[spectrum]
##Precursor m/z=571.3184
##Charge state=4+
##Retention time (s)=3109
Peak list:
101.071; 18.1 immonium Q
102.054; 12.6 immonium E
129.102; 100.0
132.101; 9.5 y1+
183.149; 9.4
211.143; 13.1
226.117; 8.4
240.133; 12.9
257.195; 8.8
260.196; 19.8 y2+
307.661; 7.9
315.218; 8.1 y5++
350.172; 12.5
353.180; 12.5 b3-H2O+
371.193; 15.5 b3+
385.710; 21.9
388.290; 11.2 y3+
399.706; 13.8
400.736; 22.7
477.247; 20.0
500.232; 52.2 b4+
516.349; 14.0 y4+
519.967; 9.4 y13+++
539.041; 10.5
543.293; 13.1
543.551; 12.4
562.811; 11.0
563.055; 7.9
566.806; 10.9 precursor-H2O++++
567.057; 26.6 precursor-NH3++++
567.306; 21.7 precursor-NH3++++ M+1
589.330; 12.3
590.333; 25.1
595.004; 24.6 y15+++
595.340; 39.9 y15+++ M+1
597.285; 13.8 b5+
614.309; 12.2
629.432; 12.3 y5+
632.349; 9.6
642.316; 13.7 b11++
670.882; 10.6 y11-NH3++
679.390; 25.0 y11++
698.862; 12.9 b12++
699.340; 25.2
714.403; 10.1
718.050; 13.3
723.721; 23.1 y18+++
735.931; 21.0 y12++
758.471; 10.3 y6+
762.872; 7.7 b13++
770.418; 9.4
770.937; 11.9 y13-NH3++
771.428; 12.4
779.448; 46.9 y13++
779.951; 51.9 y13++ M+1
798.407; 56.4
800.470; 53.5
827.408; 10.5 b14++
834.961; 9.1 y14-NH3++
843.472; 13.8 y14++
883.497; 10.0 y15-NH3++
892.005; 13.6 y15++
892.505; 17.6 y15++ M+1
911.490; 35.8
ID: (+42.01)-AKEEPQSISRDLQELQKKL
Estimated probability: 0.90
Other possibilities: none close
Modifications: acetylation on the N-terminus
Elemental formula: C98H168N28O34
Calculated mass: 2281.2278 Da
Intensity explained: 52%
Bond coverage: 15 of 18
Source protein: Lipid droplet assembly factor 1 (LDAF1, Q96B96)
Organism: Homo sapiens

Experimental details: Sample origin: Homo sapiens. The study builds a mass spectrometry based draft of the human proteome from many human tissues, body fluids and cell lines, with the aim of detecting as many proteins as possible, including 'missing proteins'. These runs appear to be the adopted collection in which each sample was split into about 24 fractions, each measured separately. Fragmentation: HCD.